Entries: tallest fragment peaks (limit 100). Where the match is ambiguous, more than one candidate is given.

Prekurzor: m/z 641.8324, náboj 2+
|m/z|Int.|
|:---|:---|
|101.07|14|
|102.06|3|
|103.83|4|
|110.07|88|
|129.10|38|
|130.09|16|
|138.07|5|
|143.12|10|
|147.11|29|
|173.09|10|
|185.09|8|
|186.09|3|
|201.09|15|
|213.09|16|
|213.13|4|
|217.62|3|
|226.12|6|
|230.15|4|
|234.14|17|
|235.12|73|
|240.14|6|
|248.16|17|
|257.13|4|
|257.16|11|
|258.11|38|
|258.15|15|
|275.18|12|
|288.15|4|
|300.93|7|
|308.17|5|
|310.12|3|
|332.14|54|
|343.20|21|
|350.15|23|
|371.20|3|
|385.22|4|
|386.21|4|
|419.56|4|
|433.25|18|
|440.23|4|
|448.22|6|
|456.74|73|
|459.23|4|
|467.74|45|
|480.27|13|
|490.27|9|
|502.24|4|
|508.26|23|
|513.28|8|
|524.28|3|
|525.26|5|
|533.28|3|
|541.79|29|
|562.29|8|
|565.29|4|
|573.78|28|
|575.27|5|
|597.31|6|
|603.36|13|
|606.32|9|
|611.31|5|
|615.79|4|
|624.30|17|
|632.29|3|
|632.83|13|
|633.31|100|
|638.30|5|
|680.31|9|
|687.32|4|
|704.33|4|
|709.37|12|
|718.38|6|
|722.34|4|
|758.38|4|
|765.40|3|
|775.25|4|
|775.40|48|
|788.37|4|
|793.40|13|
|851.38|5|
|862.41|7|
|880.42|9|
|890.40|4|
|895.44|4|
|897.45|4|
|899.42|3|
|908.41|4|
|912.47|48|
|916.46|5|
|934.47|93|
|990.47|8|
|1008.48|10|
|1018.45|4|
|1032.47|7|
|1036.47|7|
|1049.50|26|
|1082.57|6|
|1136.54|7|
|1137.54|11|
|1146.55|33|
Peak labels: 147.11 y1; 275.18 y2; 490.27 y4; 603.36 y5; 718.38 y6; 775.40 y7; 912.47 y8; 456.74 y8(2+); 513.28 y9(2+); 1082.57 y10; 541.79 y10(2+); 606.32 y11(2+); 201.09 b2; 258.11 b3; 371.20 b4; 508.26 b5; 565.29 b6; 680.31 b7; 793.40 b8; 880.42 b9; 1008.48 b10; 1136.54 b11; 129.10 y1-18; 130.09 y1-17; 257.16 y2-18; 258.15 y2-17; 385.22 y3-18; 386.21 y3-17; 758.38 y7-17; 895.44 y8-17; 448.22 y8-17(2+); 533.28 y10-17(2+); 597.31 y11-18(2+); 862.41 b9-18; 990.47 b10-18; 173.09 a2; 343.20 a4; 765.40 a8; 632.83 parent-18(2+); 633.31 parent-17(2+); 308.17 internal GIH; 101.07 imm Q; 102.06 imm E; 110.07 imm H
Assignment: AEGIHGDLSQQK
Reliability: 0.99
Other contenders: -
Modifications: none; Intensity explained: 54%; Cleavages seen: 11 of 11; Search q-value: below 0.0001; Measured neutral mass: 1281.650 Da
Likely also present: HPDPQFEGQTK, charge 2, m/z 642.32; its peaks: 235.12 b2; 248.16 y2; 350.15 b3; 433.25 y4; 562.29 y5; 575.27 b5; 722.34 b6; 851.38 b7; 908.41 b8; 934.47 y8; 1036.47 b9; 1049.50 y9; 1146.55 y10

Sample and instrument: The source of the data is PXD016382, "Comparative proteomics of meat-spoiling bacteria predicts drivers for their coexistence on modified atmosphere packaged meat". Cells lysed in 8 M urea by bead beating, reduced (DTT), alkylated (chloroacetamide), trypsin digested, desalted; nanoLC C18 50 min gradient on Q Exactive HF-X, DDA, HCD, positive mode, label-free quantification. The protein sample was treated with trypsin for digestion. MS instrument: Q Exactive HF-X | fragmentation: HCD.